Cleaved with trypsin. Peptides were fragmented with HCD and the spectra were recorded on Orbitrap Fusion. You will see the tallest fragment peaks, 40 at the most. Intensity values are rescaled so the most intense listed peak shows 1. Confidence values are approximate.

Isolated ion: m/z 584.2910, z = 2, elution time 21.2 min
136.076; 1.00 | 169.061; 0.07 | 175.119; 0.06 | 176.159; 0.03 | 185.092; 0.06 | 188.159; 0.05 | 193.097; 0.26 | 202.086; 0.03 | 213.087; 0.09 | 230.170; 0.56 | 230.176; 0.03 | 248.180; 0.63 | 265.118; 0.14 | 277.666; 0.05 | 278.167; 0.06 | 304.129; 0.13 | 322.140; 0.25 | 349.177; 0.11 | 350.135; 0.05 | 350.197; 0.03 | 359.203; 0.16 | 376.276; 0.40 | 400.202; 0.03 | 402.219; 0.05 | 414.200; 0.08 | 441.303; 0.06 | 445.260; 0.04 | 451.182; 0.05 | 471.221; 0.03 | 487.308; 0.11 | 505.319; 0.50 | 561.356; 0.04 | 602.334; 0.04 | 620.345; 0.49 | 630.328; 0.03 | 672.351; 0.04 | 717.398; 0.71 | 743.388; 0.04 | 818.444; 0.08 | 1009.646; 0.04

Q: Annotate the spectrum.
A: imm. Y (136.076), y4 (717.398), cleaved tag (230.170), y2 (505.319), y3 (620.345), y1 (376.276), a3 (322.140), y4^2 (359.203), internal YT (265.118), y2-18 (487.308), internal PD (213.087), y5 (818.444), b2-18 (169.061), internal PD-28 (185.092), b3 (350.135), b4 (451.182), y3-18 (602.334), y4-18^2 (350.197)

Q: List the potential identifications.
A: {"(+42.01)-SGYTPDEK(+229.16)": "firm, 99%"}

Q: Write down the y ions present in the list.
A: y1, y2, y3, y4 and y5.